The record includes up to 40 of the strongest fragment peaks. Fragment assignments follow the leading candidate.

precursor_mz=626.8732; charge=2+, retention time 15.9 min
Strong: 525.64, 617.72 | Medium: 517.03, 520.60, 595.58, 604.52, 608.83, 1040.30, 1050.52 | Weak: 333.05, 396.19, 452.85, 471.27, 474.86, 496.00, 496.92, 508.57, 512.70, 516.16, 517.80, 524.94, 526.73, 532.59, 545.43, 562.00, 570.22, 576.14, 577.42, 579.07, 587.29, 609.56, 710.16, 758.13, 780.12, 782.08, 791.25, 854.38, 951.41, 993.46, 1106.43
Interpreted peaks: 471.27: y4 | 525.64: y9²⁺ | 617.72: parent-H2O²⁺ | 854.38: y7 | 993.46: b9 | 1050.52: y9 | 1106.43: b10
Likeliest peptide: TTPVLRNPNLK 99%
Modifications: none; Formula: C55H97N17O16; Calculated mass: 1251.7299 Da; Precursor error: +1.5 ppm; Explained intensity: 46%; Bond coverage: 5 of 10; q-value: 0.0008; Order not shown by the fragments: P3-V4, L5-N7, P8-N9

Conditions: Digestion: trypsin. Setup: Orbitrap Fusion Lumos, CID. Fragments were measured at unit resolution, so match them within 0.5 m/z.